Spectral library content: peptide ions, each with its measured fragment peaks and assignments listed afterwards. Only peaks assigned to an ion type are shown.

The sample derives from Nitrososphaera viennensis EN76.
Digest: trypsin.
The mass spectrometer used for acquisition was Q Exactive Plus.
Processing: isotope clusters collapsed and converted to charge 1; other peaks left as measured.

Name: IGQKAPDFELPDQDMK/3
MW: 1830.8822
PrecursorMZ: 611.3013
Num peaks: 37
129.102 10 y1-H2O+
130.086 2 y1-NH3+
147.113 5 y1+
171.113 3 b2+
186.087 1 internal-GQ
213.087 7 internal-PD
244.093 2 internal-DQ
257.159 1 internal-QK
277.118 4 internal-FE
278.153 15 y2+
299.172 4 b3+
341.145 5 internal-PDQ
359.120 3 internal-DQD
360.155 3 internal-PDF
385.221 6 internal-GQKA
393.181 3 y3+
427.265 4 b4+
456.172 27 internal-PDQD
480.293 3 b5-H2O+
489.200 5 internal-PDFE
493.750 2 b9++
498.304 8 b5+
503.226 3 y4-H2O+
504.214 6 y4-NH3+
521.240 10 y4+
587.214 4 internal-PDQDM
602.286 2 internal-PDFEL
636.266 9 y5+
710.385 12 b7+
715.310 2 y6-H2O+
733.319 100 y6+
846.402 12 y7+
857.451 11 b8+
968.478 2 b9-H2O+
986.495 29 b9+
1099.579 2 b10+
1334.599 2 y11+
Confidence in the match: 0.99

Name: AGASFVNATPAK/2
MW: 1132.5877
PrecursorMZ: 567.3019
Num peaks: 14
101.071 8 a2+
120.081 17 Imm-F
129.066 61 b2+
129.103 54 y1-H2O+
147.113 16 y1+
200.102 20 b3+
201.124 9 y2-NH3+
269.126 10 b4-H2O+
315.203 100 y3+
416.253 10 y4+
601.329 27 y6+
700.399 68 y7+
847.470 17 y8+
934.496 26 y9+
Confidence in the match: 0.99

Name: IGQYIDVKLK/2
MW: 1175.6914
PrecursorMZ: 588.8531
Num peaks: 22
84.045 7 Imm-Q-NH3
84.081 4 Imm-K-NH3
86.097 100 Imm-L/I
101.071 40 Imm-Q
129.102 35 y1-H2O+
130.087 4 y1-NH3+
136.076 7 Imm-Y
147.113 6 y1+
171.113 12 b2+
186.087 8 internal-GQ
260.196 6 y2+
271.177 5 a3+
299.172 20 b3+
349.151 3 internal-GQY
388.291 14 y3+
487.358 9 y4+
495.290 16 y8-NH3++
602.383 19 y5+
715.470 16 y6+
878.531 31 y7+
917.513 4 b8+
1063.619 25 y9+
Confidence in the match: 0.99